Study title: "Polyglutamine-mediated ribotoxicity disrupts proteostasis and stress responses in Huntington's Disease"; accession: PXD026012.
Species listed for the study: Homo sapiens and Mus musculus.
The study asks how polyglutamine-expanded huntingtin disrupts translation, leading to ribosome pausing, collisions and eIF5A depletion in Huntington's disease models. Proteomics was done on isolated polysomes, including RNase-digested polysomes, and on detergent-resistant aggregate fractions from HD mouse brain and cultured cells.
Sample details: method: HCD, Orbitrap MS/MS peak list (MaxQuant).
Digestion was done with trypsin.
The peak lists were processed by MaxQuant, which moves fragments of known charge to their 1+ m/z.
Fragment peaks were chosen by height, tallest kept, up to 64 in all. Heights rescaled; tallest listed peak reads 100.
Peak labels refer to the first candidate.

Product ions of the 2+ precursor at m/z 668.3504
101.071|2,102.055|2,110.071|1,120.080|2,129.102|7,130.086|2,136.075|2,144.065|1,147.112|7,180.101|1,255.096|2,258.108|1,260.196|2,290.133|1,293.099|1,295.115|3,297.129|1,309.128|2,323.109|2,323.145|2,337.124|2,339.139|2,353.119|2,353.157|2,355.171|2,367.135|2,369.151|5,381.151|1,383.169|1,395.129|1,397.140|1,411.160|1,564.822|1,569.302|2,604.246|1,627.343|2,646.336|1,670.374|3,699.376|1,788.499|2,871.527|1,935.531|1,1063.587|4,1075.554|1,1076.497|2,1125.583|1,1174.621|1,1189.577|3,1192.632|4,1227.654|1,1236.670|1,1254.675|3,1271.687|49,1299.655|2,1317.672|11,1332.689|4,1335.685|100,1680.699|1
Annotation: y1 +K 147.112, y2 +L 260.196, y7 788.499, y8 +M(+15.99) 935.531, y9 +Q 1063.587, y10 +E 1192.632, b1 +(+42.01)-T 144.065, b9 1076.497, b10 +L 1189.577, y1-H2O 129.102, y1-NH3 130.086, y8-CH4SO 871.527, y10-H2O 1174.621, b2-H2O 255.096, b10-CH4SO 1125.583, p 1335.685, immonium Q 101.071, immonium E 102.055
Sequences that fit:
1) (+42.01)-TEQM(+15.99)TLRGTLK	90%
Calculated monoisotopic mass: 1334.6864 Da | Mass error: -0.1 ppm | Intensity explained: 54% | Cleavages seen: 6 of 10 | Neutral mass: 1334.686 Da | Order taken from the database: T5-T9